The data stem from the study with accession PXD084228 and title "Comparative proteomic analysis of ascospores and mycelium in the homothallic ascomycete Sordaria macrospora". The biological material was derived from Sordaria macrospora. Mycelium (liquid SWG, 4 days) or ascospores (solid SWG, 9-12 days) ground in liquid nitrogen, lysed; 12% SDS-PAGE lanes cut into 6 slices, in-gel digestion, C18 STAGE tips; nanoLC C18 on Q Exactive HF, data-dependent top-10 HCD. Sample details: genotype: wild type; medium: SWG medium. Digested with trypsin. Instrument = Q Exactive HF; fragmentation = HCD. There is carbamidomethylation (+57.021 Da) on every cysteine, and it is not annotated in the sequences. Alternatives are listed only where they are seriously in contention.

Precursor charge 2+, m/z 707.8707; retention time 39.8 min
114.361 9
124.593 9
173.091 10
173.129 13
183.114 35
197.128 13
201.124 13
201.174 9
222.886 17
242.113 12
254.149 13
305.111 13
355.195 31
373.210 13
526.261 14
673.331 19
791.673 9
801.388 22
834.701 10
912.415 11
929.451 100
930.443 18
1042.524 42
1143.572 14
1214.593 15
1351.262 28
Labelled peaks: 526.261 -> y4, 673.331 -> y5, 801.388 -> y6, 929.451 -> y7, 1042.524 -> y8, 1143.572 -> y9, 1214.593 -> y10, 201.124 -> b2, 373.210 -> b4, 912.415 -> y7-NH3, 183.114 -> b2-H2O, 254.149 -> b3-H2O, 355.195 -> b4-H2O, 173.129 -> a2, 173.091 -> int(AT)
Candidate: LSATIQQFYSTR
Estimated confidence: 99%
Other contenders: none in contention
Molecular formula: C63H99N17O20 | Monoisotopic mass: 1413.7252 Da | Error: +1.1 ppm | Explained intensity: 71% | Backbone bonds with an ion: 7 of 11 | Protein: SNF2 protein (SMACR_05323, A0A8S8ZZ32) | Protein positions: 679-690 | Taxon: Sordaria macrospora | Observed mass: 1413.727 Da | Residues whose order the peaks leave open: L1-S2, Y9-R12